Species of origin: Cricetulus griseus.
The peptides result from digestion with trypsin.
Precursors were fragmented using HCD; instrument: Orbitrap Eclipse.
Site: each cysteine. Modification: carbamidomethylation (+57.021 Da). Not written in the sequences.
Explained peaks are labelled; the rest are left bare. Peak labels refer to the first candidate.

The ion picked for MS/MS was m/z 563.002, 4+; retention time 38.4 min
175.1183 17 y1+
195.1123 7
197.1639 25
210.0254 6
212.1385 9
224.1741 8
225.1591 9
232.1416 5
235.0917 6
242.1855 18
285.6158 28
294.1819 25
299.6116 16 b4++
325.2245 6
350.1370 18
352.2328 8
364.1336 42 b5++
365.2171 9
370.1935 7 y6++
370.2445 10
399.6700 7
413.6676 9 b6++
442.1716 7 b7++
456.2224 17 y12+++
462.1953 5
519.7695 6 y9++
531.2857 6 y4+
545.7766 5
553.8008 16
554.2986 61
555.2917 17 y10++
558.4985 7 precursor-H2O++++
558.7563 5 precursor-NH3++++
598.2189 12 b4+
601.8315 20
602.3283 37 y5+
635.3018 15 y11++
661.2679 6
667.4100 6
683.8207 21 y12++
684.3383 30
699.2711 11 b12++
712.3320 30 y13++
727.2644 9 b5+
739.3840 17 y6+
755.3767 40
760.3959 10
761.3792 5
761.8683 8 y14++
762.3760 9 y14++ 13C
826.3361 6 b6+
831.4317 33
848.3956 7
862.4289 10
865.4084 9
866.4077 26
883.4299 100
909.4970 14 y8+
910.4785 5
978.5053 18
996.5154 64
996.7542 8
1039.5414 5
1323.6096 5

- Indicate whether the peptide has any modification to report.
  No modifications to list.

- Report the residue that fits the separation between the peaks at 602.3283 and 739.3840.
  The spacing comes out at 137.0557. That corresponds to histidine (H), residue mass 137.0589.

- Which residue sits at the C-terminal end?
  Arginine, written R.

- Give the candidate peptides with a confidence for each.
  {"HYCHEVGPCAEGLHAQVER": "near certain"}
Probably co-isolated: KIQASTMAFK/2 at m/z 562.81, with b2+ 242.1855, y2+ 294.1819, y3+ 365.2171, b3+ 370.2445, y6+ 684.3383, y7+ 755.3767, b7+ 760.3959, b8+ 831.4317, y8+ 883.4299, b9+ 978.5053, y9+ 996.5154